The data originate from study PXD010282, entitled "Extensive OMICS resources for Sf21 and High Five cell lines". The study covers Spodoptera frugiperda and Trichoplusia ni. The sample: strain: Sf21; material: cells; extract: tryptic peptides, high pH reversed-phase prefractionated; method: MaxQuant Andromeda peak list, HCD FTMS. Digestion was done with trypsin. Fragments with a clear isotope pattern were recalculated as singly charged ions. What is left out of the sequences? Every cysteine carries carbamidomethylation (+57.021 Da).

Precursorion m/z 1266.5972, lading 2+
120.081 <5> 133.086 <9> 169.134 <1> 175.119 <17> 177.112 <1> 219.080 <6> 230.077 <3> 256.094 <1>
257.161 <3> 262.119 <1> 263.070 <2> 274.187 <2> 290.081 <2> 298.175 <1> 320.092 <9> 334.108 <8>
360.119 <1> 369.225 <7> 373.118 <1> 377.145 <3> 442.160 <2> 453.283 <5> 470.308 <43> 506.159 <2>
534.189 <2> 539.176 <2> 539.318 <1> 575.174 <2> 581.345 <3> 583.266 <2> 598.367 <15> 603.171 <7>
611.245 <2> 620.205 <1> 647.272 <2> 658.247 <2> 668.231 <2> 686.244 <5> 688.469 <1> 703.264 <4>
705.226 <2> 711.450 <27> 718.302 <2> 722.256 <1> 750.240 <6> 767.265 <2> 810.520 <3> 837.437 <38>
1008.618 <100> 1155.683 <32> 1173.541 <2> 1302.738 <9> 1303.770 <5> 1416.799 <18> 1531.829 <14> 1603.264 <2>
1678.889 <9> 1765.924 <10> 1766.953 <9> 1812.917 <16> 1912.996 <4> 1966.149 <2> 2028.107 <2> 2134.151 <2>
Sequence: GDM(ox)ADNFSFDNFFPTVLQPVVR
Confidence: 0.99
Also possible: none
PTMs: oxidation on M3 | Chemical formula: C115H166N28O35S | Precursor mass error: +0.3 ppm | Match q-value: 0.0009 | Residues the ladder does not order: G1-M3, A4-D5, N11-F12, P14-T15, P19-V20
Labelled peaks: F immonium = 120.081, y1 = 175.119, internal M(ox)A = 219.080, internal DN = 230.077, b3-64 = 256.094, y2-17 = 257.161, internal NF = 262.119, internal DM(ox) = 263.070, y2 = 274.187, internal PTV = 298.175, b3 = 320.092, internal DM(ox)A = 334.108, b4-18 = 373.118, internal DNF = 377.145, b5-64 = 442.160, y4-17 = 453.283, y4 = 470.308, b5 = 506.159, internal PTVLQ = 539.318, y5-17 = 581.345, y5 = 598.367, b6-17 = 603.171, b6 = 620.205, b7-64 = 703.264, y6 = 711.450, b7-17 = 750.240, b7 = 767.265, y7 = 810.520, y9 = 1008.618, y10 = 1155.683, y12 = 1416.799, y13 = 1531.829, y14 = 1678.889, y15 = 1765.924, y16 = 1912.996